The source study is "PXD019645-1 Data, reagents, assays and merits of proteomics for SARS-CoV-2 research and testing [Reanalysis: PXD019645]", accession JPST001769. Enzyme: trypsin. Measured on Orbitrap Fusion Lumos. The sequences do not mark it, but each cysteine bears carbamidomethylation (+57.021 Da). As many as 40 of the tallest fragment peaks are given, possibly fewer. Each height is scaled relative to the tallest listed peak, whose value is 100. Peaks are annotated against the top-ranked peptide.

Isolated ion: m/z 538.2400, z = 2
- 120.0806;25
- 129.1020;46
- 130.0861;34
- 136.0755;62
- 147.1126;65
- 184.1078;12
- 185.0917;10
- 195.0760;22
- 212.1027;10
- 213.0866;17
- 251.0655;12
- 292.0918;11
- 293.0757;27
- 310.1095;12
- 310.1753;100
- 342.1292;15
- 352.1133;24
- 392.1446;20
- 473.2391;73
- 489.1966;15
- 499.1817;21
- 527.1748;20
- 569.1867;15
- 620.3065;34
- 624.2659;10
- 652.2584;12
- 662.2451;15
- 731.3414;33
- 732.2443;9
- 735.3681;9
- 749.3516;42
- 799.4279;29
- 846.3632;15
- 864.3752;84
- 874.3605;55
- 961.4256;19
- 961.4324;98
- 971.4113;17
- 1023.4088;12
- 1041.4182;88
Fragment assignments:
mz,ion
147.1126,y1
310.1753,y2
473.2391,y3
620.3065,y4
749.3516,y5
864.3752,y6
961.4324,y7
212.1027,b2
129.1020,y1-H2O
130.0861,y1-NH3
731.3414,y5-H2O
846.3632,y6-H2O
195.0760,b2-NH3
184.1078,a2
185.0917,PD-CO internal
213.0866,PD internal
342.1292,PDE internal
392.1446,DEF internal
489.1966,PDEF internal
652.2584,PDEFY internal
120.0806,imm F
136.0755,imm Y
Possible sequences:
1. NPDEFYYK: 0.99
Modifications: none
Intensity explained: 67%
Bond coverage: 7 of 7
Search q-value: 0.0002